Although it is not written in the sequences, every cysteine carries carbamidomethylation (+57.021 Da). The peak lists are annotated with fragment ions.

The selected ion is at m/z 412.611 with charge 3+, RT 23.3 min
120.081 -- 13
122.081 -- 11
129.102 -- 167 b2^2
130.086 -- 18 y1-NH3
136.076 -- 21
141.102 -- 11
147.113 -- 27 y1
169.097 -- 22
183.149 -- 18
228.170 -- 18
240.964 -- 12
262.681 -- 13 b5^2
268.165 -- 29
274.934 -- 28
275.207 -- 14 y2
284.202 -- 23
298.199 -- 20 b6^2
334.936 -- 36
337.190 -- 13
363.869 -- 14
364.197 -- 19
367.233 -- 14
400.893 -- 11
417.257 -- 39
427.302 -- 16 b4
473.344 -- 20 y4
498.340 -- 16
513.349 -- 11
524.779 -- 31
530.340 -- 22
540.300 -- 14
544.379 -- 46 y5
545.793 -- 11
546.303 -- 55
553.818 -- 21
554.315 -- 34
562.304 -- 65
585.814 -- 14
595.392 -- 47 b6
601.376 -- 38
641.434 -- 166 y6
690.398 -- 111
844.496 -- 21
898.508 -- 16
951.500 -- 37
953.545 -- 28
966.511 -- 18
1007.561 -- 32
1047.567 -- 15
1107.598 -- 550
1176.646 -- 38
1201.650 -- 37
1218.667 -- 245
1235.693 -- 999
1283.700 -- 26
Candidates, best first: {"KKVAPAPAVVKK": "almost certain"}
Modified residues: none; Theoretical neutral mass: 1234.8125 Da; Share of listed intensity explained: 16%; Backbone bonds with an ion: 8 of 11; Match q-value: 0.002; From protein: Large ribosomal subunit protein eL8 (RPL7A, P62424); Species: Homo sapiens; Precursor neutral mass: 1234.811 Da; Order not fixed by the main ion series: V3-A4

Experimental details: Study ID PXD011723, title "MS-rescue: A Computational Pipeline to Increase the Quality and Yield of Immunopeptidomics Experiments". The sample comes from Homo sapiens. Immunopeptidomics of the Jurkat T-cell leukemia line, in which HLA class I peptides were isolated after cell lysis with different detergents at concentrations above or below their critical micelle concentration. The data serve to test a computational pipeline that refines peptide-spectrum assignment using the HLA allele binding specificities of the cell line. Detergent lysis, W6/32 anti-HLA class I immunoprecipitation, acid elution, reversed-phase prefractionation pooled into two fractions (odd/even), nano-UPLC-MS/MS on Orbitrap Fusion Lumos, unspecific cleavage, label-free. The experiment did not involve protease digestion of the sample. MS used: Orbitrap Fusion Lumos.